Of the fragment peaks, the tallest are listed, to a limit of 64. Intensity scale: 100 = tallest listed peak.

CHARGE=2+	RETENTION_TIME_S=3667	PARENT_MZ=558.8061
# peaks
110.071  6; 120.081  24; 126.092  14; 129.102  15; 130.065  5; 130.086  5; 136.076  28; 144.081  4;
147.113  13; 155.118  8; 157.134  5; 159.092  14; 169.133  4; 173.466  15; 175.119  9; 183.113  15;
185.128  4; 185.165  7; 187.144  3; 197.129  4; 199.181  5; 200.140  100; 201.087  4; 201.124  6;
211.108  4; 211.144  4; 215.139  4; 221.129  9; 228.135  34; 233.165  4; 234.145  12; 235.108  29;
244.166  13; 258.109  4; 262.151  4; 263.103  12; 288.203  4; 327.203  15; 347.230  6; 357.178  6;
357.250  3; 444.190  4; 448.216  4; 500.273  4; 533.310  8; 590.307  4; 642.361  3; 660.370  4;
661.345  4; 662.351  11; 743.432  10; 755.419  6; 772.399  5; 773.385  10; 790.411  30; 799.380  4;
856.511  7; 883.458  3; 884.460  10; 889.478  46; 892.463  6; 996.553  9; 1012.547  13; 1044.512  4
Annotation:
- y1, 147.113
- y2, 234.145
- y3, 347.230
- y4, 533.310
- y5, 662.351
- y6, 790.411
- y7, 889.478
- b2, 228.135
- b3, 327.203
- y1-18, 129.102
- y1-17, 130.086
- y6-18, 772.399
- y6-17, 773.385
- b2-17, 211.108
- a2, 200.140
- int(LS-18), 183.113
- int(LS), 201.124
- int(QE), 258.109
- int(VQE), 357.178
- int(QEW), 444.190
- imm. W, 159.092
Peptide matches:
  NLVQEWLSK (prob. 99%)
Formula: C51H81N13O15
Calculated monoisotopic mass: 1115.5975 Da
Mass error: +0.1 ppm
Explained intensity: 52%
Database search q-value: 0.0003
Observed mass: 1115.598 Da
Stretches of unproven order: N1-L2

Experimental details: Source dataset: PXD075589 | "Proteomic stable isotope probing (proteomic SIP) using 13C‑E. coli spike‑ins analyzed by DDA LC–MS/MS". The sample: organism: mouse gut microbiome with Escherichia coli spike-in; material: feces peptides spiked with E. coli peptides; treatment: 13C-labeled E. coli peptide spike-in; dose: 2 atom% 13C. The protease here was trypsin. Instrument: Orbitrap Fusion; fragmentation: HCD.